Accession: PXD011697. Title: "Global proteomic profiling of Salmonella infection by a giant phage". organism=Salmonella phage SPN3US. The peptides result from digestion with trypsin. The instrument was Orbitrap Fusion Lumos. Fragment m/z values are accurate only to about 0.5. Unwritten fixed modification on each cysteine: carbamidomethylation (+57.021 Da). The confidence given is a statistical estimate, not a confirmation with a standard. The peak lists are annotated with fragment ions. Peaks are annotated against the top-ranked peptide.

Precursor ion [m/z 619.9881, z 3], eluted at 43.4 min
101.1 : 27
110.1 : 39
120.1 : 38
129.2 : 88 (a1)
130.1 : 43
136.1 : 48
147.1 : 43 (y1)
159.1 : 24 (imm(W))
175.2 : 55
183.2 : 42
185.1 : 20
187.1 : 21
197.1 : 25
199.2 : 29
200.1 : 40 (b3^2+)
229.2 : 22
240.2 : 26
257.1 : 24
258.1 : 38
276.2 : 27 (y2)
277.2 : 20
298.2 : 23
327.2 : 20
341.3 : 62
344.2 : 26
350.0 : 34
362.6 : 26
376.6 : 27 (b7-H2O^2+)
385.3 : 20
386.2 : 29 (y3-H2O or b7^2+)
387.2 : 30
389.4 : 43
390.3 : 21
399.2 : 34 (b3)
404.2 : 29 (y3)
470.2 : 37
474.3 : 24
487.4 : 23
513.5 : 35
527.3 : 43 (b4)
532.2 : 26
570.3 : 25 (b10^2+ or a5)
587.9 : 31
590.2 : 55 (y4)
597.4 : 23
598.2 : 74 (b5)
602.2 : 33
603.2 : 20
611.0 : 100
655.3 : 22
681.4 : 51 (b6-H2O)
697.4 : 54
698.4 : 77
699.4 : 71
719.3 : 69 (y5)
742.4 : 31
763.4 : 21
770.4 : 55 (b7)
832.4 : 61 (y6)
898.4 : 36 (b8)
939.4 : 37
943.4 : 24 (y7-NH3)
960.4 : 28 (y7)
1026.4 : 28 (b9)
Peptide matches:
1. RIEQATAQQIEWQEK, 99%
Chemical formula: C80H128N24O27
Error: +2.4 ppm
Intensity explained: 37%
Cleavages seen: 11 of 14
Order not fixed by the main ion series: R1-E3, T6-A7